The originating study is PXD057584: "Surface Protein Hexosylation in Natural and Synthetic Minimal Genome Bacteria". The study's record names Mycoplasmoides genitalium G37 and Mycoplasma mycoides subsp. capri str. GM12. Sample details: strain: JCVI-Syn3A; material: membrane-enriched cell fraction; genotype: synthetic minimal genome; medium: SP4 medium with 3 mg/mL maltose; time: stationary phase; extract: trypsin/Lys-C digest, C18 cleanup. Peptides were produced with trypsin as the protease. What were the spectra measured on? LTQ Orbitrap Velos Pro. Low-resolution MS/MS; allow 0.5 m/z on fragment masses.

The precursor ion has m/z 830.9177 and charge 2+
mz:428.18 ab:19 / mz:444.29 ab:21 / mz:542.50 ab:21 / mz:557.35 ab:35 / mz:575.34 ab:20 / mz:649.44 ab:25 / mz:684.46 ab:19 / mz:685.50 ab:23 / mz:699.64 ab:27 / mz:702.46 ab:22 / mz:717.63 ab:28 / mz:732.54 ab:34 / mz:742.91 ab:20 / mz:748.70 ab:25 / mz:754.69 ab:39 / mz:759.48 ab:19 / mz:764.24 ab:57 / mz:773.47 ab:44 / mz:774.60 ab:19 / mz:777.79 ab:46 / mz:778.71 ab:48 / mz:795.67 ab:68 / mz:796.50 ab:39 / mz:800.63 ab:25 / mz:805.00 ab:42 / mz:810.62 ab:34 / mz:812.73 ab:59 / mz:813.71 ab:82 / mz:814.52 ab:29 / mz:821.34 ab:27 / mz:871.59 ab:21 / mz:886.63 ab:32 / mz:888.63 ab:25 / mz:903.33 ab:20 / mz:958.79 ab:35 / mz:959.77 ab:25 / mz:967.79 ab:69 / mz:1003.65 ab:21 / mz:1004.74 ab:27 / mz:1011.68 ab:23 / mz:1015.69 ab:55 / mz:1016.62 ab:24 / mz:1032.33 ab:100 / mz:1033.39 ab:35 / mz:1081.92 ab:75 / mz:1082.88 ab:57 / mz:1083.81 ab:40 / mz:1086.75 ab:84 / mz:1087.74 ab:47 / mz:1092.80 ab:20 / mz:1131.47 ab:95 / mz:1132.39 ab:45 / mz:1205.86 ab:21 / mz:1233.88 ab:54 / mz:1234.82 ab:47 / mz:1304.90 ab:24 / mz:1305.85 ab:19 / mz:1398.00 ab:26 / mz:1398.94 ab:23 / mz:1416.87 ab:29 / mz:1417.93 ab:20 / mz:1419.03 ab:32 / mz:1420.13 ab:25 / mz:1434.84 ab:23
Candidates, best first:
* NQNAFAEINLEAAQK (prob. 90%)
Molecular formula: C71H113N21O25
Calculated mass: 1659.8216 Da
Source protein: lipoate--protein ligase (lplA, Q6MTY1)
Location: 47-61
Fragment annotation: 428.18 b4; 557.35 b5-H2O; 575.34 b5; 773.47 y7; 774.60 y7 13C; 871.59 b8-NH3; 886.63 y8; 888.63 b8; 1015.69 y9; 1016.62 y9 13C; 1086.75 y10; 1087.74 y10 13C; 1233.88 y11; 1234.82 y11 13C; 1304.90 y12; 1305.85 y12 13C; 1419.03 y13; 1420.13 y13 13C